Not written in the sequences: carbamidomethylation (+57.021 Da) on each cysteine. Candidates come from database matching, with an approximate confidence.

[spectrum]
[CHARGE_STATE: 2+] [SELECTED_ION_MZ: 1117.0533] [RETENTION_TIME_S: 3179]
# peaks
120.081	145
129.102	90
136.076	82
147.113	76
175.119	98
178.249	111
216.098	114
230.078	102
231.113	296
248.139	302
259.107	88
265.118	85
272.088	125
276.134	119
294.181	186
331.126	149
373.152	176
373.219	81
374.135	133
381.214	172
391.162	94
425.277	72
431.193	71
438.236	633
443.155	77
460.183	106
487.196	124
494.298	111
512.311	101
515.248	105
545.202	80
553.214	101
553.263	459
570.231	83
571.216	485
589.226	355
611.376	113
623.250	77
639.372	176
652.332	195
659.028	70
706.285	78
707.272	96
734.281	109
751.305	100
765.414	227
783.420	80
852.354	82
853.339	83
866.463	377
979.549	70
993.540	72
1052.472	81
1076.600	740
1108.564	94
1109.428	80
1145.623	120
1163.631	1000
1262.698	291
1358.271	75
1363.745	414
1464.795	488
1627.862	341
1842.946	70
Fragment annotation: 147.11 -> y1, 294.18 -> y2, 381.21 -> y3, 438.24 -> y4, 553.26 -> y5, 652.33 -> y6, 765.41 -> y7, 866.46 -> y8, 979.55 -> y9, 1076.60 -> y10, 1163.63 -> y11, 1262.70 -> y12, 1363.75 -> y13, 1464.80 -> y14, 1627.86 -> y15, 1842.95 -> y17, 276.13 -> b2, 391.16 -> b3, 129.10 -> y1-H2O, 1145.62 -> y11-H2O, 259.11 -> b2-NH3, 373.15 -> b3-H2O, 374.14 -> b3-NH3, 487.20 -> b4-H2O, 589.23 -> b5-NH3, 751.31 -> b6-H2O, 852.35 -> b7-H2O, 853.34 -> b7-NH3, 1052.47 -> b9-H2O, 248.14 -> a2, 216.10 -> internal NT, 230.08 -> internal DN, 265.12 -> internal TY, 331.13 -> internal DNT, 425.28 -> internal PLTL, 639.37 -> internal PLTLVN(deam), 120.08 -> immonium F, 136.08 -> immonium Y
Interpretation: QFDNTYTTVSPLTLVN(deam)GSFK (0.99)
Mods: deamidation on N16; Elemental formula: C101H153N23O34; Calculated mass: 2232.0950 Da; Mass error: -1.3 ppm; Matched intensity: 74%; Cleavages seen: 17 of 19; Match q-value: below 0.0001; Observed mass: 2232.092 Da

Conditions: The sample originates from Prevotella intermedia ATCC 25611 = DSM 20706. Sample details: strain: ATCC 25611. Protein cleavage by trypsin. Source instrument: Orbitrap Fusion Lumos.